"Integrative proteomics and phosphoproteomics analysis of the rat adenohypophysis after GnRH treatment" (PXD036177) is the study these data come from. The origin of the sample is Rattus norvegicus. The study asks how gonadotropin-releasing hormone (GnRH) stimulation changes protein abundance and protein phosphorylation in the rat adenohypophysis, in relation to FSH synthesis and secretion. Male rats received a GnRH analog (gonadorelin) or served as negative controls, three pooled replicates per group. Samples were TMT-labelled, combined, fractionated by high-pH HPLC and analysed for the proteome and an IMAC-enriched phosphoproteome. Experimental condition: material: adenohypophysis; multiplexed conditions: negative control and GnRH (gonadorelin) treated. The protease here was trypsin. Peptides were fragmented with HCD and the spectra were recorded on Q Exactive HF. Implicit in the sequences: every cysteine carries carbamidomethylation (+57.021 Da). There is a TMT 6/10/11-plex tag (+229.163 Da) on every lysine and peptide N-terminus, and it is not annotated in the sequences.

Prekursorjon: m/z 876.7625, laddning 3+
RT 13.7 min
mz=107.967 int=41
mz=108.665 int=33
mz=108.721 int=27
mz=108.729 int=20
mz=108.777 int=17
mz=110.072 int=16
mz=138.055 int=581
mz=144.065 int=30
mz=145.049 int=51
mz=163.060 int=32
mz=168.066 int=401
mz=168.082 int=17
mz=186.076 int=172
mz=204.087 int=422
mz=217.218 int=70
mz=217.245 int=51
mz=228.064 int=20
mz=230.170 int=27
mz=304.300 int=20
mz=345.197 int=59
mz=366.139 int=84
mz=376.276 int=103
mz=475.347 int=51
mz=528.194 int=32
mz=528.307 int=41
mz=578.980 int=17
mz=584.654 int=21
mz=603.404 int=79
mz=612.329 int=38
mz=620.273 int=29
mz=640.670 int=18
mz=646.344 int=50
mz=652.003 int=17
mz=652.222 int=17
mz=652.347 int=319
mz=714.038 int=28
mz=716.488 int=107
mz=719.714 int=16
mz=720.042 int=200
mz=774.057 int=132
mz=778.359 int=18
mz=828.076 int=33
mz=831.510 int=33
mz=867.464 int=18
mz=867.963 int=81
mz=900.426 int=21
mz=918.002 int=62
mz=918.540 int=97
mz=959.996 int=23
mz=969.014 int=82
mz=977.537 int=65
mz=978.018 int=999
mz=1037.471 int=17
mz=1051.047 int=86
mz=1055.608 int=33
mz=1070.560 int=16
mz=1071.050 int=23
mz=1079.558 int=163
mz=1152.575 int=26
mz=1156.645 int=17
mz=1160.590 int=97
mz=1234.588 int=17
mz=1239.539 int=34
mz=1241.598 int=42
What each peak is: 110.072 immonium H | 138.055 HexNAc fragment | 144.065 HexNAc fragment | 168.066 HexNAc-2H2O | 186.076 HexNAc-H2O | 204.087 HexNAc | 230.170 cleaved tag | 345.197 b(1) | 366.139 HexHexNAc | 376.276 y(1) | 475.347 y(2) | 528.194 Hex2HexNAc | 528.307 y(7)++ | 584.654 Y0+++ | 603.404 y(3) | 652.347 Y1+++ | 716.488 y(4) | 720.042 Y2+++ | 774.057 Y3+++ | 828.076 Y4+++ | 831.510 y(5) | 918.540 y(6) | 978.018 Y1++ | 1051.047 Y1+Fuc++ | 1055.608 y(7) | 1079.558 Y2++ | 1152.575 Y2+Fuc++ | 1156.645 y(8) | 1160.590 Y3++ | 1241.598 Y4++
Proposed peptide: DN[+876.3223]HTHSDIQVK (fairly confident, 90%)
Mods: an N-glycan of composition HexNAc2Hex2Fuc1 on N2; Elemental formula: C103[13C]8H180N22[15N]2O48; Matched intensity: 80%; Cleavages seen: 9 of 10; Measured neutral mass: 2627.266 Da; Order not shown by the fragments: N2-H3